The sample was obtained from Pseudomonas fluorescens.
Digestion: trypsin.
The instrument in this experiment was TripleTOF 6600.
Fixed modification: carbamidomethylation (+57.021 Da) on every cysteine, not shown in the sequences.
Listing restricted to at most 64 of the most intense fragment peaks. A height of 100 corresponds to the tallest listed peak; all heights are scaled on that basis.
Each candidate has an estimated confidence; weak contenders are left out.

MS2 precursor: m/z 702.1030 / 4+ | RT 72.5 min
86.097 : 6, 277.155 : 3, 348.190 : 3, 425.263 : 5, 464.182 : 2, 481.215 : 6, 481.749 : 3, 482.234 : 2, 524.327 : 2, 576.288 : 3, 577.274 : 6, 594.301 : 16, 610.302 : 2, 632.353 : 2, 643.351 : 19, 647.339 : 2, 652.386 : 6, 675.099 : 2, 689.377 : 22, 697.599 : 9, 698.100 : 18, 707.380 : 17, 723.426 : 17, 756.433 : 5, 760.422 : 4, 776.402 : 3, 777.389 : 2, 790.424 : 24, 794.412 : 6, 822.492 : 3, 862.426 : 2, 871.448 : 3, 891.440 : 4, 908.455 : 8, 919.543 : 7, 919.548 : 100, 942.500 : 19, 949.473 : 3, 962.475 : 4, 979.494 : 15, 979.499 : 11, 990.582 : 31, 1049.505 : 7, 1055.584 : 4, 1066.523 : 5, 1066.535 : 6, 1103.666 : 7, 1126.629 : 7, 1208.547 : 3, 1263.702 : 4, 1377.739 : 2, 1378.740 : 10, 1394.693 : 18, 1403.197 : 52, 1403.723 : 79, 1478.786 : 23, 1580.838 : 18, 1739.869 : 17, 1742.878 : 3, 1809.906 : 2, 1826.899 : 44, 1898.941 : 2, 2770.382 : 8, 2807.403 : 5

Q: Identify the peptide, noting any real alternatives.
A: QSHQIISNASCTTNCLAPVAQVLHR
Conf.: 0.99

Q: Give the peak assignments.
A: 86.097 = immonium L/I | 425.263 = y3 | 464.182 = b4-NH3 | 481.215 = b4 | 524.327 = y4 | 576.288 = b5-H2O | 577.274 = b5-NH3 | 594.301 = b5 | 632.353 = y11^2 | 652.386 = y5 | 689.377 = y12^2 | 697.599 = prec-H2O^4 | 707.380 = b6 | 723.426 = y6 | 776.402 = b7-H2O | 777.389 = b7-NH3 | 790.424 = y14^2 | 794.412 = b7 | 822.492 = y7 | 891.440 = b8-NH3 | 908.455 = b8 | 919.548 = y8 | 949.473 = y17^2 | 962.475 = b9-NH3 | 979.494 = b9 | 990.582 = y9 | 1049.505 = b10-NH3 | 1066.523 = b10 | 1103.666 = y10 | 1208.547 = b11-H2O | 1263.702 = y11 | 1377.739 = y12 | 1403.197 = prec^2 | 1478.786 = y13 | 1739.869 = y15 | 1826.899 = y16
Likely interfering peptide: LYAIADLPAATQR, charge 2, m/z 701.89; its peaks: 277.155 = b2 | 348.190 = b3 | 643.351 = y6 | 647.339 = b6 | 756.433 = y7 | 760.422 = b7 | 942.500 = y9 | 1055.584 = y10